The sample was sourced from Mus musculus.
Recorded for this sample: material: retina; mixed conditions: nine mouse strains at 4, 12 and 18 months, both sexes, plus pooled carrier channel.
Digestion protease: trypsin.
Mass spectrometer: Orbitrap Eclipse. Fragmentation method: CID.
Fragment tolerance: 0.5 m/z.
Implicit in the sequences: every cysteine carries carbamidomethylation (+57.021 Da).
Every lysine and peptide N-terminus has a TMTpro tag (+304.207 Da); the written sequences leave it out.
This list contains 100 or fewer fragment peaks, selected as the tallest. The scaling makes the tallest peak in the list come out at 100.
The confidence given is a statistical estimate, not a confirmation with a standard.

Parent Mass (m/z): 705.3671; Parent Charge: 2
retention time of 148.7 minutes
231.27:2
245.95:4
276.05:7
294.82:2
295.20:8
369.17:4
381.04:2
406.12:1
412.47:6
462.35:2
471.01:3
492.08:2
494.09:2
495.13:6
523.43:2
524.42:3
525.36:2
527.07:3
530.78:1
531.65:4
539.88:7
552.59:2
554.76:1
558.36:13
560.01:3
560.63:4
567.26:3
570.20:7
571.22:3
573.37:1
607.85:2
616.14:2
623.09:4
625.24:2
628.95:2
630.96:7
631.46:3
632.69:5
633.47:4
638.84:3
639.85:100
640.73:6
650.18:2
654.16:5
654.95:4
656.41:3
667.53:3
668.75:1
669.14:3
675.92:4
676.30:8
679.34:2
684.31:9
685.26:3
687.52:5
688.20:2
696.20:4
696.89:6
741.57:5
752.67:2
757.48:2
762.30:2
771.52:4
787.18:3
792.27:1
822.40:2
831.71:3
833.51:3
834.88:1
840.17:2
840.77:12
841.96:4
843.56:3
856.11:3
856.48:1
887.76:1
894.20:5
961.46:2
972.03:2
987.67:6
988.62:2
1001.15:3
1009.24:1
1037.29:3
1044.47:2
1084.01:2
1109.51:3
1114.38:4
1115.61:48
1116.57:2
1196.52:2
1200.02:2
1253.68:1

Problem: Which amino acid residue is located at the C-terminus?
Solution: Residue: leucine or isoleucine (L/I).

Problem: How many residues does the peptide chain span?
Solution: Peptide length = 9 residues.

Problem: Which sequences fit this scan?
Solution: DFSSVFQYL (prob. 99%)

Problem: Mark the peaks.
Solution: 295.20 -> y2, 570.20 -> y4, 843.56 -> y7, 567.26 -> b2, 741.57 -> b4, 840.77 -> b5, 987.67 -> b6, 1115.61 -> b7, 571.22 -> y4 iso1, 841.96 -> b5 iso1, 988.62 -> b6 iso1, 1116.57 -> b7 iso1

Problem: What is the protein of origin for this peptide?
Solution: 3-hydroxyisobutyrate dehydrogenase, mitochondrial (Hibadh, Q99L13), residues 321 to 329.

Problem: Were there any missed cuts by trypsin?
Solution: The peptide contains none.

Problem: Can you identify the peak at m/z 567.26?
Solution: m/z 567.26 represents b2, namely the first 2 residues (DF), charge 1+.